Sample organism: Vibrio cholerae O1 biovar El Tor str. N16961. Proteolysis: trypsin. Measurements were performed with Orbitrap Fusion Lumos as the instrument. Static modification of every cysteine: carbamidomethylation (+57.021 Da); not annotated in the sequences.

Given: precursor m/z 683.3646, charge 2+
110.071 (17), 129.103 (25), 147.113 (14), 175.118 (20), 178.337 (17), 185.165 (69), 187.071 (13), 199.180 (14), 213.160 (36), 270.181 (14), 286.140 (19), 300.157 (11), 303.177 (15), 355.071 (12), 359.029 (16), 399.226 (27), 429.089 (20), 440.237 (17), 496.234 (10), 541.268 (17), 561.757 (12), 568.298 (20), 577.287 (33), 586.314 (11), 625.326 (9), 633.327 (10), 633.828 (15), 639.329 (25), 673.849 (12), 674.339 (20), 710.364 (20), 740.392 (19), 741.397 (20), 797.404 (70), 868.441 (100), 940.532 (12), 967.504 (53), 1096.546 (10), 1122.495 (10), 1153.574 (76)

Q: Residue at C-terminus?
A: Arginine, R.

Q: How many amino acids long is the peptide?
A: 13 residues.

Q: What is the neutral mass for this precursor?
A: Neutral mass = 2 × (m/z − 1.00728) = 1364.715 Da.

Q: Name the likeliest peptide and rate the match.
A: VIGEVASAAQHQR (prob. 99%)

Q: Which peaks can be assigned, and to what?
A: 868.441 -> y8 | 1153.574 -> y11 | 797.404 -> y7 | 185.165 -> a2 | 967.504 -> y9 | 213.160 -> b2 | 577.287 -> y11 2+ | 399.226 -> b4 | 639.329 -> y5 | 175.118 -> y1 | 710.364 -> y6 | 568.298 -> y4 | 286.140 -> internal GEV | 440.237 -> y3 | 110.071 -> Imm-H | 633.828 -> y12 2+ | 303.177 -> y2 | 270.181 -> b3 | 187.071 -> internal GE | 300.157 -> internal IGE | 1096.546 -> y10 | 625.326 -> y12-NH3 2+

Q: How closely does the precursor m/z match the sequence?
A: Taking 683.3653 as the calculated m/z, the error equals -1.0 ppm.

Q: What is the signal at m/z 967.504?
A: What appears at m/z 967.504 is y9, namely the last 9 residues (VASAAQHQR), charge 1+.